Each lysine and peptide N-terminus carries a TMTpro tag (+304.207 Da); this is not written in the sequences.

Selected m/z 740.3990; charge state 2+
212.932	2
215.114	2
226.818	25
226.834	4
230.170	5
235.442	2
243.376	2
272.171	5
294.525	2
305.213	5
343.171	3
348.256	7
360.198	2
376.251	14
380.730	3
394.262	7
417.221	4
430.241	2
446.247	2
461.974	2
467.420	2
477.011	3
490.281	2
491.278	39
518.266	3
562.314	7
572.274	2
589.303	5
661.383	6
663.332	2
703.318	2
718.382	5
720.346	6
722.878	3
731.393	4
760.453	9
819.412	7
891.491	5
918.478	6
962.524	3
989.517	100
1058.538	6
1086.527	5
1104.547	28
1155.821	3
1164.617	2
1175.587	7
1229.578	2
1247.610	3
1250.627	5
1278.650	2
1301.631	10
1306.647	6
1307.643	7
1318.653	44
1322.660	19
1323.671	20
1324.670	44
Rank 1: AN[Deamidated]AVVMATGGAGR - secure
PTMs: deamidation on N2
Intensity explained: 51%
Cleavages seen: 9 of 12
Observed mass: 1478.783 Da
Order not shown by the fragments: G10-R13
Fragment annotation:
* 360.198 = y4
* 417.221 = y5
* 518.266 = y6
* 589.303 = y7
* 720.346 = y8
* 819.412 = y9
* 918.478 = y10
* 989.517 = y11
* 1104.547 = y12
* 376.251 = b1
* 491.278 = b2
* 562.314 = b3
* 661.383 = b4
* 760.453 = b5
* 891.491 = b6
* 962.524 = b7
* 215.114 = y2-NH3
* 343.171 = y4-NH3
* 572.274 = y7-NH3
* 703.318 = y8-NH3
* 1086.527 = y12-H2O
* 348.256 = a1
* 731.393 = parent-H2O++
* 305.213 = intact tag

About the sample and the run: The protease used was trypsin. Data were collected on Orbitrap Fusion Lumos.